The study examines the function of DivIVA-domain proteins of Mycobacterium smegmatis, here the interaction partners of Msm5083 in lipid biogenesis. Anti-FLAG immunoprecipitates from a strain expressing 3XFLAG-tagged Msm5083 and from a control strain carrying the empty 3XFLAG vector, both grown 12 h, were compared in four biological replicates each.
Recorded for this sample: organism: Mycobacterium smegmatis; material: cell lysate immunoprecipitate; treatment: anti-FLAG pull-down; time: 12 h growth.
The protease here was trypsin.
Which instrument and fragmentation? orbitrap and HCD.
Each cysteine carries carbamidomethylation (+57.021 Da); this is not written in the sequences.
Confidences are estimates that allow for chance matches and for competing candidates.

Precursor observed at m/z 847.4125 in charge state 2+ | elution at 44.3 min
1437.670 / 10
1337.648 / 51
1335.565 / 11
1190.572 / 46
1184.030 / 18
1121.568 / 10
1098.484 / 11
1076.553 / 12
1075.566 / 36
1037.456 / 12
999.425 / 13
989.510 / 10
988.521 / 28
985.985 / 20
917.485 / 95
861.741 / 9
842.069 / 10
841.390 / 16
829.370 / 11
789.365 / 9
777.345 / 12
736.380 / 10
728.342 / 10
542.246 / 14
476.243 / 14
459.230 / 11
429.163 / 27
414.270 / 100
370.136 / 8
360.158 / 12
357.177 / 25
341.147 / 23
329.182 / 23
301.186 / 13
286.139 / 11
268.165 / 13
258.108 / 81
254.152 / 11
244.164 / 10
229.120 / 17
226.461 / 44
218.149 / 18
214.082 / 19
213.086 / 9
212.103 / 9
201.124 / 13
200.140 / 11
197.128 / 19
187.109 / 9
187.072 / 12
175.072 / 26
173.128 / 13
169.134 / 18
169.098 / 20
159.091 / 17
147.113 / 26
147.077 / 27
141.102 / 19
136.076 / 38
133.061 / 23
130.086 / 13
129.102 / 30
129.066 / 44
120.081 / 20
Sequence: AGEVFDSAPYGWPVAK
Confidence: very high
PTMs: none | Calculated monoisotopic mass: 1692.8148 Da | Mass error: -2.6 ppm | Intensity explained: 63% | Cleavages seen: 11 of 15 | Observed mass: 1692.810 Da
Matched peaks: 414.270 [y4] | 917.485 [y8] | 258.108 [b3] | 1337.648 [y12] | 1190.572 [y11] | 129.066 [b2] | 136.076 [imm Y] | 1075.566 [y10] | 129.102 [y1-H2O] | 988.521 [y9] | 147.113 [y1] | 357.177 [b4] | 329.182 [a4] | 169.098 [AP internal] | 120.081 [imm F] | 197.128 [PV internal] | 141.102 [AP-CO internal] | 218.149 [y2] | 169.134 [PV-CO internal] | 229.120 [EV internal] | 159.091 [imm W] | 130.086 [y1-NH3] | 201.124 [y2-NH3] | 268.165 [PVA internal] | 777.345 [b8] | 1037.456 [b10] | 187.072 [GE internal] | 200.140 [y2-H2O] | 286.139 [GEV internal]